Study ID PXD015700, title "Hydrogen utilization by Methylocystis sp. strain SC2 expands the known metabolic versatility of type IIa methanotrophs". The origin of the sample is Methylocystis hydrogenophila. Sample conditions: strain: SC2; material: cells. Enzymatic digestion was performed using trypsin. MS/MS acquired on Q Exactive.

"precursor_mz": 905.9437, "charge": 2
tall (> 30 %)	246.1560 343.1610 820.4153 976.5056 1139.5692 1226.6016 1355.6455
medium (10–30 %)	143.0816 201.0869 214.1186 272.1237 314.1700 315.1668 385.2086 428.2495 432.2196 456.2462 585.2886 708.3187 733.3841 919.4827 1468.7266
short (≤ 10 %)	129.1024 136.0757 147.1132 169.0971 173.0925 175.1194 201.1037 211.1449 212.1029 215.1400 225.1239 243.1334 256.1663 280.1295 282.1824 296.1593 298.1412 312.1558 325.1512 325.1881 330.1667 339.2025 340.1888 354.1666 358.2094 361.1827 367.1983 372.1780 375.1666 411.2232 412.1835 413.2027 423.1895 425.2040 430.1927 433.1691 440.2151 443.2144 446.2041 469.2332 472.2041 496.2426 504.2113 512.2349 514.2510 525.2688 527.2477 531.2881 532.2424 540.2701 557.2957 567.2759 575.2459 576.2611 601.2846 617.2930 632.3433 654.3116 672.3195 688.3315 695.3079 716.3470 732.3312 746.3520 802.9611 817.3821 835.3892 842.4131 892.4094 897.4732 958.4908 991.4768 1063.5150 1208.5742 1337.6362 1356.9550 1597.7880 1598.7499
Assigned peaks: 175.1194 y1; 246.1560 y2; 361.1827 y3; 432.2196 y4; 531.2881 y5; 733.3841 y7; 820.4153 y8; 919.4827 y9; 976.5056 y10; 1139.5692 y11; 1226.6016 y12; 1355.6455 y13; 1468.7266 y14; 143.0816 b2; 214.1186 b3; 343.1610 b4; 456.2462 b5; 585.2886 b6; 672.3195 b7; 835.3892 b8; 892.4094 b9; 991.4768 b10; 958.4908 y10-H2O; 1337.6362 y13-H2O; 325.1512 b4-H2O; 567.2759 b6-H2O; 654.3116 b7-H2O; 315.1668 a4; 428.2495 a5; 557.2957 a6; 173.0925 int. AE-CO; 201.0869 int. AE; 215.1400 int. EL-CO; 225.1239 int. EL-H2O; 243.1334 int. EL; 272.1237 int. AAE; 296.1593 int. AEL-H2O; 312.1558 int. LES-H2O; 314.1700 int. AEL; 330.1667 int. LES; 354.1666 int. ELE-H2O; 372.1780 int. ELE; 385.2086 int. AAEL; 443.2144 int. AELE; 136.0757 immonium Y
Possible peptides: {"AAAELESYGVSTTVADAR": "99%"}
Modifications: none
Monoisotopic mass: 1809.8745 Da
Precursor mass error: -0.9 ppm
Cleavages seen: 15 of 17
Observed mass: 1809.873 Da